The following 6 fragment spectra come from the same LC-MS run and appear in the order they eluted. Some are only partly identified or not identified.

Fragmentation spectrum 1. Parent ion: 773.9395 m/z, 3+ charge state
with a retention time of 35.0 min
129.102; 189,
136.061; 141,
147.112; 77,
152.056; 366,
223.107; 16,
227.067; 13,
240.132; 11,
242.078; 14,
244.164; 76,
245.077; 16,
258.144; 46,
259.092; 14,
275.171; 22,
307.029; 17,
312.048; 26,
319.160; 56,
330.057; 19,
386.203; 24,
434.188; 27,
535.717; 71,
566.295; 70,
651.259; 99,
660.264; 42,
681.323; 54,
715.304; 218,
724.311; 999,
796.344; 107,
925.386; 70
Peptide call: KS[Phospho]LDSDES[Phospho]EDEEDDYQQK (long shot); KSLDS[Phospho]DES[Phospho]EDEEDDYQQK (long shot); KS[Phospho]LDS[Phospho]DESEDEEDDYQQK (long shot)
From protein: 28 kDa heat- and acid-stable phosphoprotein (PDAP1, Q13442)
Peak annotations for the first candidate: 129.102 y1-H2O, 147.112 y1, 258.144 y2-NH3, 275.171 y2, 386.203 y3-NH3, 566.295 y4, 681.323 y5, 796.344 y6, 925.386 y7

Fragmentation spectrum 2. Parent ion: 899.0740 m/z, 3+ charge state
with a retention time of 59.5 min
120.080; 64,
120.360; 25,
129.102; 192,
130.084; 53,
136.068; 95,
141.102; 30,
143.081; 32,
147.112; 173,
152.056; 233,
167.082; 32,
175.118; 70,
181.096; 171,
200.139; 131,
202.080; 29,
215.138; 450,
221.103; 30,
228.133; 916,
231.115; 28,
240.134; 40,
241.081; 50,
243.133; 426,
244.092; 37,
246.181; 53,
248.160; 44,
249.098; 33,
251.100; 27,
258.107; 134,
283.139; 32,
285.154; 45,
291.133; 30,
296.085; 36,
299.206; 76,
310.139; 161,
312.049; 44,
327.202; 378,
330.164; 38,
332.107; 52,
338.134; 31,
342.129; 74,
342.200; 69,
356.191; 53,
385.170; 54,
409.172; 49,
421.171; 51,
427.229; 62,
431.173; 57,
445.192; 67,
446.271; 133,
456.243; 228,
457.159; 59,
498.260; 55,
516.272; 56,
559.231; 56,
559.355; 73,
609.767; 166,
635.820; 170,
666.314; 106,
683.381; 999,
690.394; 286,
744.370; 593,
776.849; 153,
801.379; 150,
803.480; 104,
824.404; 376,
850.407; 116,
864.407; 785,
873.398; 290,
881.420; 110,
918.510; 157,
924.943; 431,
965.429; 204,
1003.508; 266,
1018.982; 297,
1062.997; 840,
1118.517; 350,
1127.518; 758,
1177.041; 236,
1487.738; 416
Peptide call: IESDVQEPT[Phospho]EPEDDLDIMLGNKK (near certain)
Mass error: +0.7 ppm
Matched intensity: 26%
Backbone bonds with an ion: 10 of 22
From protein: Eukaryotic translation initiation factor 2 subunit 2 (EIF2S2, P20042)
Peak annotations: 129.102 y1-H2O, 130.084 y1-NH3, 147.112 y1, 215.138 a2, 243.133 b2, 285.154 int. LGN, 330.164 b3, 332.107 int. ESD, 342.129 int. PED, 342.200 int. LDI, 431.173 int. ESDV, 445.192 b4, 446.271 y4, 457.159 int. PEDD, 559.355 y5, 690.394 y6, 744.370 y13 2+, 803.480 y7, 850.407 y15-H3PO4 2+, 918.510 y8, 1487.738 y13

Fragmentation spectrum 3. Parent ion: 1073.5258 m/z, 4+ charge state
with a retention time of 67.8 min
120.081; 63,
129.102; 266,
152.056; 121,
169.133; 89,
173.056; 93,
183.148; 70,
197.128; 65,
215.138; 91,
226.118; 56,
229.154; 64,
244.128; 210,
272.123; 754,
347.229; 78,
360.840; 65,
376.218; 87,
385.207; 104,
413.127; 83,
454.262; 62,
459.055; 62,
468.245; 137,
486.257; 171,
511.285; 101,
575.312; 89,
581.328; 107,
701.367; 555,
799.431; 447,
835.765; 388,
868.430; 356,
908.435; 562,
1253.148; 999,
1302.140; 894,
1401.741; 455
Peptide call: DGVLTLANNVT[Phospho]PAKDVPPLSETEAT[Phospho]PVPIKDMEIAQTQK (long shot); DGVLTLANNVT[Phospho]PAKDVPPLS[Phospho]ETEATPVPIKDMEIAQTQK (long shot); DGVLTLANNVT[Phospho]PAKDVPPLSET[Phospho]EATPVPIKDMEIAQTQK (long shot)
Peak annotations for the first candidate: 129.102 y1-H2O, 169.133 int. VP-CO, 173.056 b2, 197.128 int. VP, 215.138 int. LT, 244.128 a3, 272.123 b3, 376.218 y3, 385.207 b4, 454.262 int. PIKD, 468.245 b5-H2O, 486.257 b5, 511.285 int. PAKDV, 575.312 y5, 581.328 b6-H2O, 701.367 y12 2+, 799.431 y14 2+, 868.430 y23 3+, 1253.148 y23-H3PO4 2+, 1302.140 y23 2+, 1401.741 y12

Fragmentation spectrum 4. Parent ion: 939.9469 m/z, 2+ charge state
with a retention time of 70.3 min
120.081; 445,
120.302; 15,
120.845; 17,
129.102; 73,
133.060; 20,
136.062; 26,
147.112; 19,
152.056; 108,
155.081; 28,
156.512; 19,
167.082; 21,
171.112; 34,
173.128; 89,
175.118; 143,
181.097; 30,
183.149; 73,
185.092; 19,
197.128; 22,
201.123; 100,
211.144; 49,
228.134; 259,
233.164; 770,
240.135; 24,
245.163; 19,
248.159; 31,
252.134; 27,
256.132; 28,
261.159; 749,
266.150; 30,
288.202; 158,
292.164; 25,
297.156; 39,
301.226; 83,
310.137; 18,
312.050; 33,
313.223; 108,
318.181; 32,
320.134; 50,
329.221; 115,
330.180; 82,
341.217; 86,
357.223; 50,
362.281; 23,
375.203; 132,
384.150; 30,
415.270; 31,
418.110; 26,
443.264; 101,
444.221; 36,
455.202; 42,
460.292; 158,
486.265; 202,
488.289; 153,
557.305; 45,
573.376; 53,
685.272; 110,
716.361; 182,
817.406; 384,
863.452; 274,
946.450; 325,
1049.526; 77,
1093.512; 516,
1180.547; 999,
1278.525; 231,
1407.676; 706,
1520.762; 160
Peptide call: LFIGGLSFETTEES[Phospho]LR (near certain)
Mass error: -1.0 ppm
Matched intensity: 78%
Backbone bonds with an ion: 6 of 15
From protein: Heterogeneous nuclear ribonucleoproteins A2/B1 (HNRNPA2B1, P22626)
Peak annotations: 120.081 imm(F), 171.112 int. IG, 173.128 int. LS-CO, 175.118 y1, 201.123 int. LS, 228.134 int. IGG, 233.164 a2, 261.159 b2, 288.202 y2, 318.181 int. FIG, 341.217 int. IGGL, 357.223 y3-H3PO4, 375.203 int. FIGG, 455.202 y3, 460.292 a5, 486.265 y4-H3PO4, 488.289 b5, 716.361 y6-H3PO4, 817.406 y7-H3PO4, 946.450 y8-H3PO4, 1093.512 y9-H3PO4, 1180.547 y10-H3PO4, 1278.525 y10, 1407.676 y13-H3PO4, 1520.762 y14-H3PO4

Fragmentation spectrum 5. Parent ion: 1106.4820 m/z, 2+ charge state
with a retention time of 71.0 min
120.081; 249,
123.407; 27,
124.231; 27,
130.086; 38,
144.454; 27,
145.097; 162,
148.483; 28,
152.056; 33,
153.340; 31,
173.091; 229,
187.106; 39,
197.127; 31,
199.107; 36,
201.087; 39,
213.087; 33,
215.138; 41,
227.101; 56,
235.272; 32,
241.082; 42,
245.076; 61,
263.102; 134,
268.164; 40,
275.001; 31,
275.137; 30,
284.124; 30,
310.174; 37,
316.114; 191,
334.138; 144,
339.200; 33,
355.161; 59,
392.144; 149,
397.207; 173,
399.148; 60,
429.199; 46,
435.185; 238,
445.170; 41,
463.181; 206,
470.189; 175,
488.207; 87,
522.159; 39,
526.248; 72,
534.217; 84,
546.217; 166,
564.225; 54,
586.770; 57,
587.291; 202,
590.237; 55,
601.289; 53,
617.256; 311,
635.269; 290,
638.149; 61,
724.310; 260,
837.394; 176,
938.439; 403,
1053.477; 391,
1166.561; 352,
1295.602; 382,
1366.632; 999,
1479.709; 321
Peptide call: TAFDEAIAELDTLS[Phospho]EESYK (near certain)
Mass error: -0.6 ppm
Matched intensity: 80%
Backbone bonds with an ion: 7 of 18
From protein: 14-3-3 protein zeta/delta (YWHAZ, P63104)
Peak annotations: 120.081 imm(F), 130.086 y1-NH3, 145.097 a2, 173.091 b2, 197.127 int. TL-H2O, 201.087 int. EA, 215.138 int. TL, 245.076 int. DE, 263.102 int. FD, 310.174 y2, 316.114 int. DEA, 334.138 int. AFD, 392.144 int. FDE, 397.207 y3, 429.199 int. DEAI, 435.185 b4, 463.181 int. AFDE, 526.248 y4, 546.217 b5-H2O, 564.225 b5, 617.256 b6-H2O, 635.269 b6, 724.310 y6-H3PO4, 837.394 y7-H3PO4, 938.439 y8-H3PO4, 1053.477 y9-H3PO4, 1166.561 y10-H3PO4, 1295.602 y11-H3PO4, 1366.632 y12-H3PO4, 1479.709 y13-H3PO4

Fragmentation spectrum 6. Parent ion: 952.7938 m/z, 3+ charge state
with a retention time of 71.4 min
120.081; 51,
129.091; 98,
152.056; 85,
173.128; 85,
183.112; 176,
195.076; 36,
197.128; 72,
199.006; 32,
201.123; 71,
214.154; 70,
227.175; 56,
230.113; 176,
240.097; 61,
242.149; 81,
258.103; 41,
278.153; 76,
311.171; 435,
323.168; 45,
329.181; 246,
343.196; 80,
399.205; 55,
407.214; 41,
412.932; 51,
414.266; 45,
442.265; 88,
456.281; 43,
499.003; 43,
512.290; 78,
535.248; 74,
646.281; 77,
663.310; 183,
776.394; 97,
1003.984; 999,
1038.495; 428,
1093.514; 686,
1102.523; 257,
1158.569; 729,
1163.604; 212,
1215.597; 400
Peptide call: VTQILQS[Phospho]PAFREDLEC[Carbamidomethyl]LIQEQMK (very likely)
Mass error: -0.1 ppm
Matched intensity: 64%
Backbone bonds with an ion: 8 of 22
From protein: Gamma-adducin (ADD3, Q9UEY8)
Peak annotations: 120.081 imm(F), 173.128 a2, 183.112 b2-H2O, 201.123 b2, 214.154 int. QI-CO, 227.175 int. IL, 230.113 int. TQ, 242.149 int. QI, 278.153 y2, 311.171 b3-H2O, 329.181 b3, 343.196 int. TQI, 414.266 a4, 442.265 b4, 456.281 int. TQIL, 535.248 y4, 646.281 y5-NH3, 663.310 y5, 776.394 y6, 1003.984 y16 2+, 1038.495 y17-H3PO4 2+, 1102.523 y18-H3PO4 2+, 1215.597 y20-H3PO4 2+

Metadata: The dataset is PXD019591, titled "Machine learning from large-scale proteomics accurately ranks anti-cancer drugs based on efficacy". organism=Homo sapiens. The sample: material: cancer cell line. Cleavage enzyme: trypsin. The instrument used was Q Exactive Plus.